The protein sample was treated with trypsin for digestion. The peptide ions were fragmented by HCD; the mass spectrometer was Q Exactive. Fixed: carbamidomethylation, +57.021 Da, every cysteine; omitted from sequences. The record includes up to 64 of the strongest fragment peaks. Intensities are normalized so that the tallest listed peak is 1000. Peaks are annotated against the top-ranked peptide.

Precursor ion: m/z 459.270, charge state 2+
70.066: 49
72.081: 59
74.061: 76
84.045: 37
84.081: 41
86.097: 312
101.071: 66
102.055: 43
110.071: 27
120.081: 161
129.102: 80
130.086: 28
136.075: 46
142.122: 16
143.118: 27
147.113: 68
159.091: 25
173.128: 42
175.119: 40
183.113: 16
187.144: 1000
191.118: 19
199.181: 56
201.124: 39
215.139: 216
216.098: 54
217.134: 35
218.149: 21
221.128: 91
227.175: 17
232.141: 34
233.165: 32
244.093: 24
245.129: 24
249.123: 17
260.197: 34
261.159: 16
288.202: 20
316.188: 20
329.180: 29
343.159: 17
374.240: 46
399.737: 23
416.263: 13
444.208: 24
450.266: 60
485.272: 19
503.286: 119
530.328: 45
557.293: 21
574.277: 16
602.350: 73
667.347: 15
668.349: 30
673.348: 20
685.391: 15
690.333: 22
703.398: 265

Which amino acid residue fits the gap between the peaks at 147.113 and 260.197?
A residue mass of 113.084, that of leucine or isoleucine (L/I), matches the observed gap of 113.084.

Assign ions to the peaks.
ion	m/z
immonium V	72.081
a(1)	74.061
immonium E-H2O	84.045
immonium K-NH3	84.081
immonium L/I	86.097
immonium E	102.055
y(1)-H2O	129.102
y(1)-NH3	130.086
y(1)	147.113
internal TV-CO	173.128
internal TV-H2O	183.113
a(2)	187.144
internal TV	201.124
b(2)	215.139
internal EN-CO	216.098
internal EN	244.093
y(2)	260.197
b(3)	316.188
internal VEN	343.159
y(3)	374.240
y(7)-H2O^2	399.737
internal TVEN	444.208
p-H2O^2	450.266
y(4)-H2O	485.272
y(4)	503.286
y(5)	602.350
y(6)-H2O	685.391
y(6)	703.398

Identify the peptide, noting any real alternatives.
  TLTVENLK, probability 99%

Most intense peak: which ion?
The peak at m/z 187.144 belongs to a(2), i.e. the first 2 residues (TL), charge 1+, minus CO.